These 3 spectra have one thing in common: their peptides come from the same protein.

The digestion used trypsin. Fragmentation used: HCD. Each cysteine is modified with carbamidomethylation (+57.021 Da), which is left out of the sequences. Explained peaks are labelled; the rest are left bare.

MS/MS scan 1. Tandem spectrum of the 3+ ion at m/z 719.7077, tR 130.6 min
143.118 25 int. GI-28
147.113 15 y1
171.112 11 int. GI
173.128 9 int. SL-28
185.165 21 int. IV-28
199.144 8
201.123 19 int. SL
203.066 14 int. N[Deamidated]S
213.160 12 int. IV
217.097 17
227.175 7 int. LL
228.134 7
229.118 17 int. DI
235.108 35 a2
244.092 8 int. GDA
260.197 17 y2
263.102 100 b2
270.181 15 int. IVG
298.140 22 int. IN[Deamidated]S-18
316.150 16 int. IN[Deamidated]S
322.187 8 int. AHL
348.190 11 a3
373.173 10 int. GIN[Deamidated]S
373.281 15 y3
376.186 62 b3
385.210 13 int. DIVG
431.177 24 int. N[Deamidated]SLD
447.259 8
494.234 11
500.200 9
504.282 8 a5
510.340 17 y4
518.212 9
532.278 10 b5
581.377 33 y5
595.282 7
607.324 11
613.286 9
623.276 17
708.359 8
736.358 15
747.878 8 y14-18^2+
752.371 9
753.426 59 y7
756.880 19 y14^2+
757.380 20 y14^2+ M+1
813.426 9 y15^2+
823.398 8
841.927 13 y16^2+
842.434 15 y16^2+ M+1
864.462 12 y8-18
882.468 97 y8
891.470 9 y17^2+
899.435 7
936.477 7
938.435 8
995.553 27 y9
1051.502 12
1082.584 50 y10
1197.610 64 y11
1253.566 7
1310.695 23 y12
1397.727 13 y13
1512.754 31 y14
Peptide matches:
* FDIVGIN[Deamidated]SLDSIEGDAHLLK (almost certain, 99%)

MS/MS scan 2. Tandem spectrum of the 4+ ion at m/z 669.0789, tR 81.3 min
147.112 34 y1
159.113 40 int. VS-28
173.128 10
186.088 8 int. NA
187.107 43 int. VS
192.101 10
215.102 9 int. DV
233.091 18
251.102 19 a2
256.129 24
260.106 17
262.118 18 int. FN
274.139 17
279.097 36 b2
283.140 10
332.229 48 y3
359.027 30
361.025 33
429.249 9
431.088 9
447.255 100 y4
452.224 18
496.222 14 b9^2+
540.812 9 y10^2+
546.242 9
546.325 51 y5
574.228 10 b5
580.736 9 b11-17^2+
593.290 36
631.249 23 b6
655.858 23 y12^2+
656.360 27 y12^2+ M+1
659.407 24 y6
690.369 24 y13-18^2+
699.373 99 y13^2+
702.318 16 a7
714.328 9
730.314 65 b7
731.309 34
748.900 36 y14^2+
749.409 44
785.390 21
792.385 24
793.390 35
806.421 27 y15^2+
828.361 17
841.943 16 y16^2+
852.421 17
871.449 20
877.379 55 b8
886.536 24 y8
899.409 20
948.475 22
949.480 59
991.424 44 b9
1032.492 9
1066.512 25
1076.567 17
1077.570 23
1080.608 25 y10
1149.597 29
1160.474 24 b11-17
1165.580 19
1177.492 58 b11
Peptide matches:
* YDSAHGVFNADVSTEGHNLIVN[Deamidated]GKK (almost certain, 98%)

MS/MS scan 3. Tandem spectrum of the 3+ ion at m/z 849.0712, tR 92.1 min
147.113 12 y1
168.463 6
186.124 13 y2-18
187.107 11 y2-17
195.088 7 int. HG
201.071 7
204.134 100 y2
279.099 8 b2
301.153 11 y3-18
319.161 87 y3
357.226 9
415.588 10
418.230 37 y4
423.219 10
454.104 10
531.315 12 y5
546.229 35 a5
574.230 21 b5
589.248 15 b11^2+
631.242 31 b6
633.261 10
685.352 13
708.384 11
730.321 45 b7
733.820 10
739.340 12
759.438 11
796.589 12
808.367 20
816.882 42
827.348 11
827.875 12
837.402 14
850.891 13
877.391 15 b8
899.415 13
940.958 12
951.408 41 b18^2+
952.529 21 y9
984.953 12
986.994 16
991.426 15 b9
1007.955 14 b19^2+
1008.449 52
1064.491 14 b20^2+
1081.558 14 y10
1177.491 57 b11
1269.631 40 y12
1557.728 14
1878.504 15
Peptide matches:
* YDSAHGVFNADVSTEGHNLIVN[Deamidated]GK (almost certain, 99%)

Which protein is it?
Glyceraldehyde-3-phosphate dehydrogenase (B9G79_13380, A0A1Z3NAJ6, Bdellovibrio bacteriovorus).

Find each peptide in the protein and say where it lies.
FDIVGINSLDSIEGDAHLLK (26-45), YDSAHGVFNADVSTEGHNLIVNGK (46-69), YDSAHGVFNADVSTEGHNLIVNGKK (46-70).

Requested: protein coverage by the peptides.
45 of 335 residues (13%).